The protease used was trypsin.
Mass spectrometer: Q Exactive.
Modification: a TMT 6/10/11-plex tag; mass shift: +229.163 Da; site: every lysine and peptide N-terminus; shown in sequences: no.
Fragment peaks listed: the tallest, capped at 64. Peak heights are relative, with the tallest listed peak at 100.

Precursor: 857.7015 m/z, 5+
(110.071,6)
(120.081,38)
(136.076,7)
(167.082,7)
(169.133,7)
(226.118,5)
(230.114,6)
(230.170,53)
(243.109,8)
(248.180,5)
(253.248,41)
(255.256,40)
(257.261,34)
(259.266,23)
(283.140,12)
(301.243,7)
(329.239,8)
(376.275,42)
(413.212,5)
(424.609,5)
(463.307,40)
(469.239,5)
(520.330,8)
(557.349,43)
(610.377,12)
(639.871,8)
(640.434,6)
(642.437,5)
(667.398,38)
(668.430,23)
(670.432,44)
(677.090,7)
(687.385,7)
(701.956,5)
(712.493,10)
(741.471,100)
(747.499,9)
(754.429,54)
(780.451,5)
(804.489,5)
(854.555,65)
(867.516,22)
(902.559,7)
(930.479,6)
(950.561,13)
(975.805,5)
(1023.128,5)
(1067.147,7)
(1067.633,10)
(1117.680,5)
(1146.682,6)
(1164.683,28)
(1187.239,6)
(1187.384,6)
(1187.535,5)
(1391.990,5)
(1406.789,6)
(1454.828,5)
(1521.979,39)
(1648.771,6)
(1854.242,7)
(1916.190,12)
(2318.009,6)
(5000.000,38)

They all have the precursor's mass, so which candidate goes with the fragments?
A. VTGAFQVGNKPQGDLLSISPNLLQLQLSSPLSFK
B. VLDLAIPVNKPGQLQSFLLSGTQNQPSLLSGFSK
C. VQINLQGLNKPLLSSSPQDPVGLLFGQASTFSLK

B
b and y ion matches: 3 for A, 17 for B and 2 for C.

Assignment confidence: secure, 99%
Ion assignments: b5 (741.47) | b6 (854.56) | y5 (754.43) | whole tag (230.17) | b4 (670.43) | b3 (557.35) | y1 (376.28) | y2 (463.31) | b10 (1521.98) | imm. F (120.08) | y4 (667.40) | y9 (1164.68) | PVNK internal (668.43) | y6 (867.52) | PGQ internal (283.14) | y3 (610.38) | y8 (1067.63) | QN internal (243.11) | b1 (329.24) | a1 (301.24) | b13++ (902.56) | y9-H2O (1146.68) | TQ internal (230.11) | y11 (1406.79) | b15++ (1023.13) | QP internal (226.12) | a4 (642.44)